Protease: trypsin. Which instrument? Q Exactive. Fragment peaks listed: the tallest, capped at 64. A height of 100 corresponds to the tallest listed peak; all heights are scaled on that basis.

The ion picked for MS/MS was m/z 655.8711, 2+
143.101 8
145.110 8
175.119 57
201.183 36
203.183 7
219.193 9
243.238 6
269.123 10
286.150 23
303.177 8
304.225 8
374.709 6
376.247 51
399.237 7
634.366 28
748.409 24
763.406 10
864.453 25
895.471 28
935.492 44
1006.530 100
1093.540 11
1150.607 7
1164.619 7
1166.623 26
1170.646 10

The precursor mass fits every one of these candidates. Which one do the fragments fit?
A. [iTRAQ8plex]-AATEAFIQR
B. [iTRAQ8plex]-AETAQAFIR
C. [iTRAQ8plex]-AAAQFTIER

Option A.

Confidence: 0.99
Fragment annotation:
175.119	y1
286.150	y2-NH3
303.177	y2
376.247	b1
399.237	y3-NH3
634.366	y5
748.409	b5
763.406	y6
864.453	y7
895.471	b6
935.492	y8